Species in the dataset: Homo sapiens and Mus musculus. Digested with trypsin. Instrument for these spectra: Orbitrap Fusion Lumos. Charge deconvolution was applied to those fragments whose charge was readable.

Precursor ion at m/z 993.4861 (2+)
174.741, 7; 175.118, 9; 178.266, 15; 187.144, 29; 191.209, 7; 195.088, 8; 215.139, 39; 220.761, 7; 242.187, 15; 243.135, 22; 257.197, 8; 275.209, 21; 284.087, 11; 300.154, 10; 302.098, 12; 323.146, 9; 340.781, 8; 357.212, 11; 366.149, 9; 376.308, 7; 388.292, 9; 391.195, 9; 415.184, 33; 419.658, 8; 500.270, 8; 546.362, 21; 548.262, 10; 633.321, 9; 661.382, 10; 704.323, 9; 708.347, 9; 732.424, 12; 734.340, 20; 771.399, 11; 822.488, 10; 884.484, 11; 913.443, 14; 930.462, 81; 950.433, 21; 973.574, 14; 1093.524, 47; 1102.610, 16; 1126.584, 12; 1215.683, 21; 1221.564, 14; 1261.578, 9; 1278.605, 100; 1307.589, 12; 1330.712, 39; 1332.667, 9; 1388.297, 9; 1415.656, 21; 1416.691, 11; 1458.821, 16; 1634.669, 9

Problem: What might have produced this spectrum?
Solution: TLLDQHGQYPVWMNQR (confidence 99%)

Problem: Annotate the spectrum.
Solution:
175.12	y1
548.26	y4
734.34	y5
930.46	y7
1093.52	y8
1278.61	y10
1415.66	y11
215.14	b2
913.44	y7-NH3
1261.58	y10-NH3
187.14	a2
195.09	internal-HG
323.15	internal-QHG